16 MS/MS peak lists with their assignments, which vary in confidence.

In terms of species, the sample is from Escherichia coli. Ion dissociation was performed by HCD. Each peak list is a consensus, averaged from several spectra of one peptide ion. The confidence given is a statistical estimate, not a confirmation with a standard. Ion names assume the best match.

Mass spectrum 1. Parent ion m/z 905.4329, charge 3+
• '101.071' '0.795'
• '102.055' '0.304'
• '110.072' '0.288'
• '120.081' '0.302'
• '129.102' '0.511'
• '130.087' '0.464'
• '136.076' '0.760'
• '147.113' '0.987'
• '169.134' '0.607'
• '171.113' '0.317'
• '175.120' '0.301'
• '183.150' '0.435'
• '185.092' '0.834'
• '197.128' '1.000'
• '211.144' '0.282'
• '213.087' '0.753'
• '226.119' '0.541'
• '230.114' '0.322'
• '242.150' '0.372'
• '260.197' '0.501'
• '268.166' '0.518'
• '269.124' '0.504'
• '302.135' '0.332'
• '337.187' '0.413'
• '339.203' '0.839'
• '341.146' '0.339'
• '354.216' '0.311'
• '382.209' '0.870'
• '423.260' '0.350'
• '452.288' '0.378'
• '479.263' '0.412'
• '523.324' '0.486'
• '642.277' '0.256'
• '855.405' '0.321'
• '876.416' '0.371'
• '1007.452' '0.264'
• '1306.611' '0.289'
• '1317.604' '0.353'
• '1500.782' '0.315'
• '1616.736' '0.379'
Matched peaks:
ion	m/z
imm Q	101.071
imm E	102.055
y1-H2O	129.102
y1-NH3	130.087
imm Y	136.076
y1	147.113
a2	185.092
b2	213.087
y2	260.197
int(TEA)	302.135
b3	341.146
y3	423.260
b6	642.277
y13	1317.604
y16	1616.736
Assignment: DPQTEAIVMIGEIGGSAEEEAAAYIK, carrying a sodium ion in place of a proton (+21.982 Da) at an undetermined site [90%]

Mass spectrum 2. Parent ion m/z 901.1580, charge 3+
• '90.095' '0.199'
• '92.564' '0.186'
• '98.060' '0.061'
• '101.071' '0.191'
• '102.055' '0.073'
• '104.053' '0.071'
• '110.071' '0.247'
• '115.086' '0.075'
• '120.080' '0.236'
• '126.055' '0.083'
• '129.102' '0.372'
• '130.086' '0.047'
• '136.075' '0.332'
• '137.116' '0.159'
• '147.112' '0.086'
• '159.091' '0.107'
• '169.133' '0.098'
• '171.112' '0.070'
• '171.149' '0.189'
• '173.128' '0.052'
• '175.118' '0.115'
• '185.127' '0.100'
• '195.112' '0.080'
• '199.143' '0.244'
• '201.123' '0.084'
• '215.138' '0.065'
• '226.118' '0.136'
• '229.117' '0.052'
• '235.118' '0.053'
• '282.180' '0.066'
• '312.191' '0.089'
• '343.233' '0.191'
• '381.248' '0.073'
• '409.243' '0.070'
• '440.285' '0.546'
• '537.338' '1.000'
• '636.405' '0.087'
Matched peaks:
ion	m/z
imm Q	101.071
imm E	102.055
y1-H2O	129.102
y1-NH3	130.086
y1	147.112
a2	171.149
b2	199.143
y3	343.233
y4	440.285
y5	537.338
y6	636.405
Assignment: VVVSLGPQGALGVDSENCIQVVPPPVK [60%]

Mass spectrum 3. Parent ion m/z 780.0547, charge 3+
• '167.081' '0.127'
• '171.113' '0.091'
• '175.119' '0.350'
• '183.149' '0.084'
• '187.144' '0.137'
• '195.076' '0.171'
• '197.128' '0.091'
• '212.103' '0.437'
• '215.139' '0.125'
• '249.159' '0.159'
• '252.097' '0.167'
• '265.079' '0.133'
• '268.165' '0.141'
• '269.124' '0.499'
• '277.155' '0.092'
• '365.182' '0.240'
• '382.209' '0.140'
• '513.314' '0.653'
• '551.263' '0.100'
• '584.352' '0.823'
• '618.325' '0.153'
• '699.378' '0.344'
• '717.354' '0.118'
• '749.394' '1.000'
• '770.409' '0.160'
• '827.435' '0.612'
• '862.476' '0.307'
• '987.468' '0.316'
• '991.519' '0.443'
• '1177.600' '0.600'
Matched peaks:
ion	m/z
int(GL)	171.113
y1	175.119
int(LT-CO)	187.144
int(LT-H2O)	197.128
int(LT)	215.139
a2	249.159
b2	277.155
y4	513.314
y5	584.352
b5	618.325
y6	699.378
y7	770.409
y8	827.435
y9	987.468
Assignment: YLNNIN[+0.9840]GLLTSFC[+57.0215]GADAPQLR [85%]
Formula: C102H160N28O33S; Intensity explained: 47%; Residues whose order the peaks leave open: Y1-L2, N3-I5, N6-F12, P18-L20

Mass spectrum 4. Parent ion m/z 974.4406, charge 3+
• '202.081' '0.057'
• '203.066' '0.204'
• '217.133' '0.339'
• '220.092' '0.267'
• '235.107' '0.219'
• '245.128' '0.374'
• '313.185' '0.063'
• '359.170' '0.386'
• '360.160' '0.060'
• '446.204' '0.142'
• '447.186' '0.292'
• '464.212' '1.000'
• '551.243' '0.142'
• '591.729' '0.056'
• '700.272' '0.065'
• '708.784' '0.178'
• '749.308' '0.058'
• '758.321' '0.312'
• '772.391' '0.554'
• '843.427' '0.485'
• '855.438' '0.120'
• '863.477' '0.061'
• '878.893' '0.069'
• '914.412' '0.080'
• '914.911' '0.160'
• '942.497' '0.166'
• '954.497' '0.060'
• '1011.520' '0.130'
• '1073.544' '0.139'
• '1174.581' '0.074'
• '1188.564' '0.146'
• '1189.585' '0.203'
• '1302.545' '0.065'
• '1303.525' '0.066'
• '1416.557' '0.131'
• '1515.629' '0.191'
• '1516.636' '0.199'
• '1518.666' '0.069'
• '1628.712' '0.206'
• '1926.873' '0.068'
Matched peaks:
ion	m/z
y2-H2O	202.081
y2-NH3	203.066
int(PF-CO)	217.133
y2	220.092
b2	235.107
int(PF)	245.128
int(IQA)	313.185
int(PFN)	359.170
y4-H2O	446.204
y4-NH3	447.186
y4	464.212
y5	551.243
b13-NH3^2	700.272
b13^2	708.784
y7-H2O	749.308
b14^2	758.321
b16^2	878.893
b17^2	914.412
b17^2 13C	914.911
b13	1416.557
b14	1515.629
b14 13C	1516.636
b15	1628.712
b18	1926.873
Assignment: YATDDN[+0.9840]NHEGALNVIQAVLDN[+0.9840]TSPFNS [40%] / YATDDNN[+0.9840]HEGALNVIQAVLDN[+0.9840]TSPFNS [40%] / YATDDNNHEGALN[+0.9840]VIQAVLDN[+0.9840]TSPFNS [10%]

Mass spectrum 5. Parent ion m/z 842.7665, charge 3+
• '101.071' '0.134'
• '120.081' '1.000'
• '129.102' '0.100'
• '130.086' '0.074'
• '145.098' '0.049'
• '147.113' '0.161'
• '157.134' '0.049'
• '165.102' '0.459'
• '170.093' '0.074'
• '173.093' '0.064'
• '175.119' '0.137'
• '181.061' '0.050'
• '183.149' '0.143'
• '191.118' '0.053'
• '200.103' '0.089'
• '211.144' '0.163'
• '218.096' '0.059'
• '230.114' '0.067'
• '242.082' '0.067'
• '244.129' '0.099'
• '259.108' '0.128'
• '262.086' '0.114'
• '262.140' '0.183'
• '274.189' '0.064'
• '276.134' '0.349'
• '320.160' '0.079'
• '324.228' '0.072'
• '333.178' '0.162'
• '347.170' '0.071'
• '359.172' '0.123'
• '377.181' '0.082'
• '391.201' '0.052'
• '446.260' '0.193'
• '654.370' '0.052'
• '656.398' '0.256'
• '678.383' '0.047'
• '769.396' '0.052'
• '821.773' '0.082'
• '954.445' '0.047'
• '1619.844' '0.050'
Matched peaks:
ion	m/z
imm Q	101.071
imm F	120.081
y1-H2O	129.102
y1-NH3	130.086
int(TA-CO)	145.098
y1	147.113
int(TA)	173.093
int(PI-CO)	183.149
int(AQ)	200.103
int(PI)	211.144
int(QT)	230.114
y2-H2O	244.129
b2-NH3	259.108
y2	262.140
b2	276.134
int(TAF)	320.160
int(PIL)	324.228
y3	333.178
int(FAQ)	347.170
b3-H2O	359.172
b3	377.181
int(TAFA)	391.201
y4	446.260
y6	656.398
Assignment: FQTAFAQLADNLQSALEPILADK plus a sodium ion in place of a proton (+21.982 Da), site not determined [90%]

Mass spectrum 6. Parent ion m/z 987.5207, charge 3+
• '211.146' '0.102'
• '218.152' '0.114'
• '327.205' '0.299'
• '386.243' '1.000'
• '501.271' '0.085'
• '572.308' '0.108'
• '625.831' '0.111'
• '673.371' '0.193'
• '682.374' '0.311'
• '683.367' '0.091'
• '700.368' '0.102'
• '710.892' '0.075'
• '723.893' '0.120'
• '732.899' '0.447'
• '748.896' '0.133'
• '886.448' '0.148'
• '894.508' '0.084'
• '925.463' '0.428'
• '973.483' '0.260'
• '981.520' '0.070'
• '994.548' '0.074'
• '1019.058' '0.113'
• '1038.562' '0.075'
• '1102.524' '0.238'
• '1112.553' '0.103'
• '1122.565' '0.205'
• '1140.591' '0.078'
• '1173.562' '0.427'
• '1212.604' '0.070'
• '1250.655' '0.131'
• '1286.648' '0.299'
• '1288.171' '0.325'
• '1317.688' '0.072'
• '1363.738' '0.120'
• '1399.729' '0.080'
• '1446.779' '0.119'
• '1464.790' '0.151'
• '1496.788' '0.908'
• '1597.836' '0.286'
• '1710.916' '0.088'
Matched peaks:
ion	m/z
int(PI)	211.146
y2	218.152
b3	327.205
y4	386.243
y5	501.271
y6	572.308
b11^2	625.831
b12-H2O^2	673.371
b12^2	682.374
y7	700.368
b13-H2O^2	723.893
b13^2	732.899
y14^2	748.896
y8	886.448
b16^2	894.508
y9	973.483
prec-H2O^3	981.520
b18^2	994.548
y19^2	1019.058
y10	1102.524
b10	1122.565
y11	1173.562
b11	1250.655
y12	1286.648
b23^2	1288.171
y24^2	1317.688
b12	1363.738
y13	1399.729
b13-H2O	1446.779
b13	1464.790
y14	1496.788
y15	1597.836
y16	1710.916
Assignment: VVQPDRNDPTKITPILAESWQADPAAK [99%]
Formula: C131H210N36O42; Intensity explained: 89%; Residues whose order the peaks leave open: V1-Q3, P4-D8, P9-T10, P24-A25, A26-K27

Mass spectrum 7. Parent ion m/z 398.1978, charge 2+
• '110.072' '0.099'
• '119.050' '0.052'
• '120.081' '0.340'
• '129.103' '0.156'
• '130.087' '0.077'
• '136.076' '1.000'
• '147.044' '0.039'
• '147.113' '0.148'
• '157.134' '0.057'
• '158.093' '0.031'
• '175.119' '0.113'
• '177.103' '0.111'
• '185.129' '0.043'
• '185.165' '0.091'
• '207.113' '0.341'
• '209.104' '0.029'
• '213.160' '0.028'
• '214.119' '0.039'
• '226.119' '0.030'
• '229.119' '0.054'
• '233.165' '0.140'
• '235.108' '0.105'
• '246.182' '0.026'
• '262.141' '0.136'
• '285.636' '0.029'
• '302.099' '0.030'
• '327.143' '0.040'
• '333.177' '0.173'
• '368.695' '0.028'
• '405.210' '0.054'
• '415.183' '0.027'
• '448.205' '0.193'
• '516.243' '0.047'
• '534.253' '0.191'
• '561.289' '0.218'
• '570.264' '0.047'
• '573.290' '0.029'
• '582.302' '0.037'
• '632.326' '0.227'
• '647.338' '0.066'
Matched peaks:
ion	m/z
y1-H2O	129.103
y1-NH3	130.087
imm Y	136.076
y1	147.113
int(AI-CO)	157.134
int(AI)	185.129
a2	207.113
int(ID)	229.119
b2	235.108
y2	262.141
int(DAD)	302.099
y3	333.177
int(IDAD)	415.183
y4	448.205
b5-H2O	516.243
b5	534.253
y5	561.289
y6	632.326
Assignment: YAIDADK [99%]
Formula: C35H54N8O13; Intensity explained: 68%; Residues whose order the peaks leave open: none

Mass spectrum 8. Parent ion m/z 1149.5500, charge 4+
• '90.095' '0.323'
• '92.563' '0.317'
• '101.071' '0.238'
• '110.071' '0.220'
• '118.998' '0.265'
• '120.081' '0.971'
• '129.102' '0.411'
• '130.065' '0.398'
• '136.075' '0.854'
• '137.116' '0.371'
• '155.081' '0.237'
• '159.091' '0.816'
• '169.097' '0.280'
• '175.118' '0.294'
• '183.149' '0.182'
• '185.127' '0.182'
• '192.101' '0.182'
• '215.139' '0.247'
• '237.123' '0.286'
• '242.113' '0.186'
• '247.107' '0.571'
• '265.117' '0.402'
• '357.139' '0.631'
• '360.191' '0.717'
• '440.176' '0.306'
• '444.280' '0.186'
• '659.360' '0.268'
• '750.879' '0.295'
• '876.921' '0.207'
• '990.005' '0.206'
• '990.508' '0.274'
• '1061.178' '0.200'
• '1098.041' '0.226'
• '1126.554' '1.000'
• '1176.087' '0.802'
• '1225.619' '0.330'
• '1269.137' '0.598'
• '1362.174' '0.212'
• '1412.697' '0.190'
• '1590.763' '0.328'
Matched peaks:
ion	m/z
imm Q	101.071
imm H	110.071
imm F	120.081
imm Y	136.075
int(PG)	155.081
imm W	159.091
y1	175.118
int(TI)	215.139
a2	237.123
int(PGS)	242.113
b2-H2O	247.107
b2	265.117
int(PGSD)	357.139
y5	659.360
y12^2	750.879
y14^2	876.921
y16^2	990.005
y16^2 13C	990.508
y18^2	1098.041
y19^2	1126.554
y20^2	1176.087
y21^2	1225.619
y22^2	1269.137
y23^2	1362.174
y24^2	1412.697
y28^2	1590.763
Assignment: YTILDNGSFTSCLPGSDTWSVVGSEIIHDREEQVAEIWNAR [90%]
Formula: C201H304N54O68S; Intensity explained: 72%; Residues whose order the peaks leave open: Y1-T2, I3-L13, P14-D17, S24-E25, H28-D29, R30-E36, I37-A40

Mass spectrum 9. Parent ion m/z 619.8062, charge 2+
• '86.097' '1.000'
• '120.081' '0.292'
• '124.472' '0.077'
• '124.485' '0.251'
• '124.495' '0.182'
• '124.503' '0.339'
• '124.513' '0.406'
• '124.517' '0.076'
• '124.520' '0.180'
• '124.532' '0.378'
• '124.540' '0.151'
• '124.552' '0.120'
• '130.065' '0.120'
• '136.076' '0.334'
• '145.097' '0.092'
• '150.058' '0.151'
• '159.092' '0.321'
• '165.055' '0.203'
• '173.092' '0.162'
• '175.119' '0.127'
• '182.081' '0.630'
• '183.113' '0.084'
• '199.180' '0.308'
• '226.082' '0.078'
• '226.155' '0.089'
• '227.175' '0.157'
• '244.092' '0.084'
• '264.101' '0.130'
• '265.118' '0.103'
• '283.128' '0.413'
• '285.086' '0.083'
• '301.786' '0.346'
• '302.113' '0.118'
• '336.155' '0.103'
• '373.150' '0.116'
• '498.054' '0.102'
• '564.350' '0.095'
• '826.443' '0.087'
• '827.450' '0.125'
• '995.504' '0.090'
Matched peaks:
ion	m/z
imm L/I	86.097
imm Y	136.076
imm W	159.092
y1	182.081
y2-H2O	265.118
y2	283.128
b2	302.113
y3-H2O	336.155
b3	373.150
Assignment: WDAAQSLLATY [90%]
Formula: C57H83N13O18; Intensity explained: 38%; Residues whose order the peaks leave open: W1-D2, A4-A9

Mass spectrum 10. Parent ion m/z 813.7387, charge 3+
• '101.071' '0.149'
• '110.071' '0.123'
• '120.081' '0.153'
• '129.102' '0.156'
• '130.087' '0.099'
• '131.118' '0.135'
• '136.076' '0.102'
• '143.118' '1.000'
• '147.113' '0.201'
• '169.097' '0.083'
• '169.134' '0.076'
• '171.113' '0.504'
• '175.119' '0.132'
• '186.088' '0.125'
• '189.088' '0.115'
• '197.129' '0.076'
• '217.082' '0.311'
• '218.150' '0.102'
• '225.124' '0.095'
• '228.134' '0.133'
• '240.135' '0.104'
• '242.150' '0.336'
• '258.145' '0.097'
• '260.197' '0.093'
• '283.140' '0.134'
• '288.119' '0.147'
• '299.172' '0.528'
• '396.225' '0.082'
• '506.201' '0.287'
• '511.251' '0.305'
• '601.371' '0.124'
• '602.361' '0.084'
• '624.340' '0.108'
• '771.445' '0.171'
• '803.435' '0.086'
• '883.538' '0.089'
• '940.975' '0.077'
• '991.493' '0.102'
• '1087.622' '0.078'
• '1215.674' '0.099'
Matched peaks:
ion	m/z
imm Q	101.071
y1-H2O	129.102
y1-NH3	130.087
a2	143.118
y1	147.113
b2	171.113
y2	218.150
b3-H2O	240.135
b3	258.145
int(SEA)	288.119
y18^2	940.975
y19^2	991.493
Assignment: AVSEATAEVDVISAAALSEQQLAK and a potassium ion in place of a proton (+37.956 Da), position not fixed by the fragments [90%]

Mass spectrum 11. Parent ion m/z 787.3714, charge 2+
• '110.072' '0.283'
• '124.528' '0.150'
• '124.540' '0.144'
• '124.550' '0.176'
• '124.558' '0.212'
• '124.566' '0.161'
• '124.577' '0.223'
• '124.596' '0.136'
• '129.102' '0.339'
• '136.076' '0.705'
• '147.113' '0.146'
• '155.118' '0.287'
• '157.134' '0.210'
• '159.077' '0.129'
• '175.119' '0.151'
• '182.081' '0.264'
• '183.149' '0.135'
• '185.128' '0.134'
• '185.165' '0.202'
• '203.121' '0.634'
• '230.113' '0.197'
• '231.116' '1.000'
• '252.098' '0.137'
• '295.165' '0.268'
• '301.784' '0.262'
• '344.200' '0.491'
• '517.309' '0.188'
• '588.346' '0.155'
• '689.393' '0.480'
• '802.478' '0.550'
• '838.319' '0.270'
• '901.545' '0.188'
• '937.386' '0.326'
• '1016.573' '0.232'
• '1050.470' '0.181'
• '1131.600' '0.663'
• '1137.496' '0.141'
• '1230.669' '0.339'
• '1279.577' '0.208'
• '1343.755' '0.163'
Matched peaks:
ion	m/z
imm H	110.072
imm Y	136.076
y1	182.081
int(SAA)	230.113
y2	295.165
b6	838.319
b7	937.386
b8	1050.470
b9	1137.496
b11	1279.577
Assignment: YYDMHQVISAALY [99%]
Formula: C73H104N16O21S; Intensity explained: 25%; Residues whose order the peaks leave open: Y1-Q6

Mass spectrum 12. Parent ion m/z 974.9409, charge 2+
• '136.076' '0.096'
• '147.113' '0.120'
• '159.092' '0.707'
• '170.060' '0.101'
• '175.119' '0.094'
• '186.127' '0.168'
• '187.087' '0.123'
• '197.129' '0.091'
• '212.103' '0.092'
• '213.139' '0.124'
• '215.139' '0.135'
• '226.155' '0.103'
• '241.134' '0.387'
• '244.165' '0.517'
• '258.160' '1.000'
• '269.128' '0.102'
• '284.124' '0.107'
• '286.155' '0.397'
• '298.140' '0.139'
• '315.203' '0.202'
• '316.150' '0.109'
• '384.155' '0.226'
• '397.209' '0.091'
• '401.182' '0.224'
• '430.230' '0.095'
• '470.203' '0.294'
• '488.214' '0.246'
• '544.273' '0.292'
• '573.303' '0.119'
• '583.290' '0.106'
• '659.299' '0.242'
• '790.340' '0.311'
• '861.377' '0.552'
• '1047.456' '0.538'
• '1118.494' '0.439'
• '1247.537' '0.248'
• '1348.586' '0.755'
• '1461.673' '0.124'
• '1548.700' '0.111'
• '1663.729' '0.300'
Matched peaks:
ion	m/z
y1	147.113
imm W	159.092
int(IT-H2O)	197.129
int(IT)	215.139
y2-H2O	226.155
y2	244.165
a2	258.160
int(DAP)	284.124
b2	286.155
int(DSI-H2O)	298.140
y3	315.203
int(DSI)	316.150
b3	401.182
y4	430.230
b4-H2O	470.203
b4	488.214
y5	544.273
b5-H2O	583.290
y6	659.299
y7	790.340
y8	861.377
y9	1047.456
y10	1118.494
y11	1247.537
y12	1348.586
y13	1461.673
y14	1548.700
y15	1663.729
Assignment: WVDSITEAWAMDNDAPK [99%]
Formula: C86H125N21O29S; Intensity explained: 83%; Residues whose order the peaks leave open: W1-V2

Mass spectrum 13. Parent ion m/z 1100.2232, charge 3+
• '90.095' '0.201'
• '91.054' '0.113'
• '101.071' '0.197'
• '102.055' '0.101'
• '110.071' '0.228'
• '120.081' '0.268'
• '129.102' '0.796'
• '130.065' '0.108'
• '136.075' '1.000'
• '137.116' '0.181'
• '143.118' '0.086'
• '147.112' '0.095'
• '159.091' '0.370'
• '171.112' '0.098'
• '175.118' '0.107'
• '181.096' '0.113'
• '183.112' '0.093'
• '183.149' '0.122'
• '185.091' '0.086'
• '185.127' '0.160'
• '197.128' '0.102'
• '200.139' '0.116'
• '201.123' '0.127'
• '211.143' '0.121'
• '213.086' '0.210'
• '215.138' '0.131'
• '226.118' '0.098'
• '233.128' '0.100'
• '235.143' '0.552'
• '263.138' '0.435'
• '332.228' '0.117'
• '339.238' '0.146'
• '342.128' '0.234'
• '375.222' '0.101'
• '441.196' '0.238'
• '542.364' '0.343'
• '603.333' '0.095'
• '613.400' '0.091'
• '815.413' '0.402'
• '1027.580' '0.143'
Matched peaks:
ion	m/z
imm Q	101.071
imm E	102.055
y1-H2O	129.102
imm Y	136.075
y1	147.112
imm W	159.091
a2	235.143
b2	263.138
int(PDE)	342.128
y3	375.222
int(PDEV)	441.196
y5	603.333
y7	815.413
Assignment: YVITKDKLITC[+57.0215]ASEVGIWDYQPDEVVEK [60%]

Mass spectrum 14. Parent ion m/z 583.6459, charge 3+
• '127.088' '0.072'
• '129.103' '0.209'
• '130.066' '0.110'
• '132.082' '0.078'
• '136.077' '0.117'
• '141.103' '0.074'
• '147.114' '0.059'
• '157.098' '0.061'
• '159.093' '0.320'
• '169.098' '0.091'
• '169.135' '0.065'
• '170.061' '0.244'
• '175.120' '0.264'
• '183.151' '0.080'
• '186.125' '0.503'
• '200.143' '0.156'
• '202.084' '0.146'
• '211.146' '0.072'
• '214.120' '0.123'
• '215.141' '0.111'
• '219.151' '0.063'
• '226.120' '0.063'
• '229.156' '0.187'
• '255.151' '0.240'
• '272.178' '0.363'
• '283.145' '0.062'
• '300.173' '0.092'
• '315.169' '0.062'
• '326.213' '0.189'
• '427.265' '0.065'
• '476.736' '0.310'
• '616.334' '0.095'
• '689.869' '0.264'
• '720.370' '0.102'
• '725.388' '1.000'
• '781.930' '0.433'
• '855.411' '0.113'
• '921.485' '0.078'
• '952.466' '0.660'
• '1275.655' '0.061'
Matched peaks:
ion	m/z
imm W	159.093
y1	175.120
a2	272.178
b2	300.173
y10^2	616.334
y11^2	689.869
y6	720.370
y12^2	725.388
y13^2	781.930
Assignment: WLAFNIQRPVFSDR [90%]
Formula: C82H121N23O20; Intensity explained: 39%; Residues whose order the peaks leave open: N5-R8, P9-D13

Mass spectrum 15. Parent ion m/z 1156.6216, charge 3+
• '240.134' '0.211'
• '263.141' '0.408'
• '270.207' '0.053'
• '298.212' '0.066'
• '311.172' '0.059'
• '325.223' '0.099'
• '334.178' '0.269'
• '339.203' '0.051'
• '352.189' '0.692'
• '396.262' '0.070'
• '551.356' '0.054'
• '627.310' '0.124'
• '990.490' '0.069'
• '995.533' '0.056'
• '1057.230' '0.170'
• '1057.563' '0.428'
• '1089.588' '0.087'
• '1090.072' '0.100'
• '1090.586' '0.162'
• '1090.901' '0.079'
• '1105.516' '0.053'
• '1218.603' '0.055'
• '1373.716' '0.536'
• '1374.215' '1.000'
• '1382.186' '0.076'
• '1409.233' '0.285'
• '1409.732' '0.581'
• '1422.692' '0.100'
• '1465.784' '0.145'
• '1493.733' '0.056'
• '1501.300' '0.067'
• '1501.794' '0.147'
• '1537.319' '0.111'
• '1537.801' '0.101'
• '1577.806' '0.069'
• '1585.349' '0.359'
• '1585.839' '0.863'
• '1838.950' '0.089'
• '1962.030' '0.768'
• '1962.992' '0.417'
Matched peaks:
ion	m/z
int(PAA)	240.134
b3	298.212
int(VPAA)	339.203
y30^3	1057.563
y20^2	1089.588
y20^2 13C	1090.072
y31^3	1090.586
y25^2	1374.215
y26^2	1409.732
y28^2	1501.794
y29^2	1537.319
y29^2 13C	1537.801
y30^2	1585.839
Assignment: VVVPAAIAPEIN[+0.9840]DKIRAIAVQAYQTLGC[+57.0215]AGMAR [55%]

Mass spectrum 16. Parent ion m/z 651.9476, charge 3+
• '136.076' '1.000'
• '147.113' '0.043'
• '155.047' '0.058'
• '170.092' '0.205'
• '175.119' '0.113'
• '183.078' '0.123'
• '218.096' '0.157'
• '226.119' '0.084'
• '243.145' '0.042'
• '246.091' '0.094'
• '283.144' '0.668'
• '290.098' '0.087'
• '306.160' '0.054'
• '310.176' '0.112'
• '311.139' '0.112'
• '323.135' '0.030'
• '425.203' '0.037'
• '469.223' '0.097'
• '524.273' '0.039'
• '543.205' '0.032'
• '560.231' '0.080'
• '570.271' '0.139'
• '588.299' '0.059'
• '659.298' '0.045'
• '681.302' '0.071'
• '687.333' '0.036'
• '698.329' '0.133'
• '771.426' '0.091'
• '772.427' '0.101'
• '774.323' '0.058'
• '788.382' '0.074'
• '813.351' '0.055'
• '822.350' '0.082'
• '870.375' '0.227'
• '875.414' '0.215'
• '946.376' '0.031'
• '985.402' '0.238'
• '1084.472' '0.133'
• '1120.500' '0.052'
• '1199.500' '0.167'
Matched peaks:
ion	m/z
imm Y	136.076
y1	175.119
int(NK)	243.145
a2	283.144
y2	306.160
b2	311.139
y3	469.223
y4	570.271
y5-NH3	681.302
y5	698.329
y6	813.351
y14^2	822.350
y8	985.402
y10	1199.500
Assignment: YFSDNKDVDGDQTYMR [99%]
Formula: C83H120N22O31S; Intensity explained: 56%; Residues whose order the peaks leave open: Y1-F2, S3-K6, D7-V8, D9-G10